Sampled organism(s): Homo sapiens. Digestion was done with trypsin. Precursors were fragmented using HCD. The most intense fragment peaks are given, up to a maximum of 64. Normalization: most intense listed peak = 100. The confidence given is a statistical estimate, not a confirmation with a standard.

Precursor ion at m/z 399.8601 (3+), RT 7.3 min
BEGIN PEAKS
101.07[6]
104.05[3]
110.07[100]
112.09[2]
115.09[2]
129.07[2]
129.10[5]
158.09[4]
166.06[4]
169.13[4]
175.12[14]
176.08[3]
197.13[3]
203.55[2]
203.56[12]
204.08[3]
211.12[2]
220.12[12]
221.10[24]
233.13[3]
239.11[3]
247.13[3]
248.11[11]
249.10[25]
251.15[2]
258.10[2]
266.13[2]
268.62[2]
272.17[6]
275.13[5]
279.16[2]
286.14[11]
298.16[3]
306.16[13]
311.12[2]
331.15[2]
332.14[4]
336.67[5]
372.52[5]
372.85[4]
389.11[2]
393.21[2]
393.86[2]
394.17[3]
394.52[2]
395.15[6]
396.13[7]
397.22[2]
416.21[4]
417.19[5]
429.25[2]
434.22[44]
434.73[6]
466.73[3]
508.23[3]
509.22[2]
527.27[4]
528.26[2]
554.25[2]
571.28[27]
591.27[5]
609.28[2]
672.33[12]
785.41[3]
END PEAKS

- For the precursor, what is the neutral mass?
  Mass (neutral) 1196.558 Da, computed as (m/z − 1.00728) × 3.

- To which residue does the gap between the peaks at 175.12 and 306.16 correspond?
  The gap comes to 131.04. The residue that fits is methionine (M), residue mass 131.04.

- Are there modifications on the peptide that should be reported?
  Yes, specifically oxidation on M3.

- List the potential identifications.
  {"QHM[Oxidation]LTHQMR": 0.99}

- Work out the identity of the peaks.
  m/z 101.07: a_1
m/z 104.05: imm(M)
m/z 110.07: imm(H)
m/z 112.09: imm(R-17)
m/z 158.09: y_1-17
m/z 175.12: y_1
m/z 211.12: TH-28 internal
m/z 221.10: TH-18 internal
m/z 239.11: TH internal
m/z 248.11: b_2-18
m/z 249.10: b_2-17
m/z 266.13: b_2
m/z 286.14: y_4(2+)
m/z 306.16: y_2
m/z 336.67: y_5(2+)
m/z 393.21: y_6(2+)
m/z 393.86: prec-18(3+)
m/z 395.15: b_3-18
m/z 396.13: b_3-17
m/z 416.21: y_3-18
m/z 417.19: y_3-17
m/z 434.22: y_3
m/z 434.73: y_7-64(2+)
m/z 466.73: y_7(2+)
m/z 508.23: b_4-18
m/z 509.22: b_4-17
m/z 554.25: y_4-17
m/z 571.28: y_4
m/z 609.28: b_5-18
m/z 672.33: y_5
m/z 785.41: y_6

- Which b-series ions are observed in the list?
  b2.

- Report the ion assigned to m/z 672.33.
  The annotation at m/z 672.33 is y_5, which stands for the last 5 residues (THQMR), charge 1+.

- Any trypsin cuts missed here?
  No site was missed.